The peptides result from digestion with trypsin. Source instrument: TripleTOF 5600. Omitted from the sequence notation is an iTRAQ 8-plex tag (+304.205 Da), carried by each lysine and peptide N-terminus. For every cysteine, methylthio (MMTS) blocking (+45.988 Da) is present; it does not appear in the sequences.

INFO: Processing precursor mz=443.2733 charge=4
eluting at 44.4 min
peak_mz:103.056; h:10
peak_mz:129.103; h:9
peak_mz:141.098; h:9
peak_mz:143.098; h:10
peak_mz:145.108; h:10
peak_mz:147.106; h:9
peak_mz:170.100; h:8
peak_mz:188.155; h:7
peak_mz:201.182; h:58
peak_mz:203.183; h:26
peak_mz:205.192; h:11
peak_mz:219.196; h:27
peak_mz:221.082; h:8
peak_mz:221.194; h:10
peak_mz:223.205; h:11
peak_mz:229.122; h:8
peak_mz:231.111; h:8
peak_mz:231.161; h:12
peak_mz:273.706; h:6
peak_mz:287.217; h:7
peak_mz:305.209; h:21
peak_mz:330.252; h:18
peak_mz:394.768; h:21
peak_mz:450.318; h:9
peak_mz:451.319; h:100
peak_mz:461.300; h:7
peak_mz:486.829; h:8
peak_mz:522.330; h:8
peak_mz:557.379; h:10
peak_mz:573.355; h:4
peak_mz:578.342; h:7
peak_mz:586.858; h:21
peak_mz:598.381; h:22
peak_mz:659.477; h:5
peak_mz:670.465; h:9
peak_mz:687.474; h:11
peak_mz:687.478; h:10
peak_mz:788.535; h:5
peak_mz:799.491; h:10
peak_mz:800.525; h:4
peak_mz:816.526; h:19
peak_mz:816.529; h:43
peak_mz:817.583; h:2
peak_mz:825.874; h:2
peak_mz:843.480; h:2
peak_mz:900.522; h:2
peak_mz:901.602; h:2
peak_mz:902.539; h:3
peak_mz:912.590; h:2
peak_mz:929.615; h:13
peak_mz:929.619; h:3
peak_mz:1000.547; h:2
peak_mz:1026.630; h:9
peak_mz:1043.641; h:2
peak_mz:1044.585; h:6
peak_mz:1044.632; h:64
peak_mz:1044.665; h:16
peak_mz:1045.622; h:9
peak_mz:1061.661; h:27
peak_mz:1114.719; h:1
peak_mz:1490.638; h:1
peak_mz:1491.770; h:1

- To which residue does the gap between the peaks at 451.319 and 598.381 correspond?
  They sit 147.062 apart, and that matches phenylalanine (F) (residue mass 147.068).

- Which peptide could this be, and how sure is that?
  {"RILELDQFK": 0.99}

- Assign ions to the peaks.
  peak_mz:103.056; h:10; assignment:?
peak_mz:129.103; h:9; assignment:?
peak_mz:141.098; h:9; assignment:?
peak_mz:143.098; h:10; assignment:?
peak_mz:145.108; h:10; assignment:?
peak_mz:147.106; h:9; assignment:?
peak_mz:170.100; h:8; assignment:?
peak_mz:188.155; h:7; assignment:?
peak_mz:201.182; h:58; assignment:?
peak_mz:203.183; h:26; assignment:?
peak_mz:205.192; h:11; assignment:?
peak_mz:219.196; h:27; assignment:?
peak_mz:221.082; h:8; assignment:?
peak_mz:221.194; h:10; assignment:?
peak_mz:223.205; h:11; assignment:?
peak_mz:229.122; h:8; assignment:?
peak_mz:231.111; h:8; assignment:?
peak_mz:231.161; h:12; assignment:b1^2
peak_mz:273.706; h:6; assignment:?
peak_mz:287.217; h:7; assignment:?
peak_mz:305.209; h:21; assignment:?
peak_mz:330.252; h:18; assignment:?
peak_mz:394.768; h:21; assignment:?
peak_mz:450.318; h:9; assignment:?
peak_mz:451.319; h:100; assignment:y1
peak_mz:461.300; h:7; assignment:?
peak_mz:486.829; h:8; assignment:?
peak_mz:522.330; h:8; assignment:?
peak_mz:557.379; h:10; assignment:b2-NH3
peak_mz:573.355; h:4; assignment:?
peak_mz:578.342; h:7; assignment:b7-NH3^2
peak_mz:586.858; h:21; assignment:b7^2
peak_mz:598.381; h:22; assignment:y2
peak_mz:659.477; h:5; assignment:a3
peak_mz:670.465; h:9; assignment:b3-NH3
peak_mz:687.474; h:11; assignment:?
peak_mz:687.478; h:10; assignment:b3
peak_mz:788.535; h:5; assignment:a4
peak_mz:799.491; h:10; assignment:b4-NH3
peak_mz:800.525; h:4; assignment:?
peak_mz:816.526; h:19; assignment:b4
peak_mz:816.529; h:43; assignment:?
peak_mz:817.583; h:2; assignment:?
peak_mz:825.874; h:2; assignment:?
peak_mz:843.480; h:2; assignment:?
peak_mz:900.522; h:2; assignment:?
peak_mz:901.602; h:2; assignment:?
peak_mz:902.539; h:3; assignment:?
peak_mz:912.590; h:2; assignment:b5-NH3
peak_mz:929.615; h:13; assignment:b5
peak_mz:929.619; h:3; assignment:?
peak_mz:1000.547; h:2; assignment:?
peak_mz:1026.630; h:9; assignment:b6-H2O
peak_mz:1043.641; h:2; assignment:?
peak_mz:1044.585; h:6; assignment:?
peak_mz:1044.632; h:64; assignment:b6
peak_mz:1044.665; h:16; assignment:?
peak_mz:1045.622; h:9; assignment:?
peak_mz:1061.661; h:27; assignment:?
peak_mz:1114.719; h:1; assignment:?
peak_mz:1490.638; h:1; assignment:?
peak_mz:1491.770; h:1; assignment:?